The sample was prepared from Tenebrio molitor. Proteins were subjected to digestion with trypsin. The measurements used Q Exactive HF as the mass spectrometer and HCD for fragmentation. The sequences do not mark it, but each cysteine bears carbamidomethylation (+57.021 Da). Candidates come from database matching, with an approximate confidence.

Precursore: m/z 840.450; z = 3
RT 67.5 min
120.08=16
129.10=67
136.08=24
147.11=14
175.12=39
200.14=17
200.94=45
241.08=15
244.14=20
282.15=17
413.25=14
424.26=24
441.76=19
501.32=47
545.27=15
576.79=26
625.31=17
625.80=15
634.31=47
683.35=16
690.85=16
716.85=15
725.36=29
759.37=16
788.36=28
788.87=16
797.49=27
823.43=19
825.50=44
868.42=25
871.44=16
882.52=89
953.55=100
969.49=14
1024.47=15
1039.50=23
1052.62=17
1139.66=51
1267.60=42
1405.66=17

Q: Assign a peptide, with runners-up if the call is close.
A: SRPTGPSGQGNLDISVAGPNIPTKR
Certainty: 99%

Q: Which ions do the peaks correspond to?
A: y9 953.55; y8 882.52; y11 1139.66; b13²⁺ 634.31; y4 501.32; y7 825.50; b13 1267.60; y1 175.12; b15-H2O²⁺ 725.36; b12²⁺ 576.79; b9 868.42; b11 1039.50; b2 244.14; y8²⁺ 441.76; b13-H2O²⁺ 625.31; y10 1052.62; b14²⁺ 690.85; b7 683.35; b13-NH3²⁺ 625.80; y7²⁺ 413.25

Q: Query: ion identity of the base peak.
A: m/z 953.55 is labelled y9, which refers to the last 9 residues (AGPNIPTKR), charge 1+.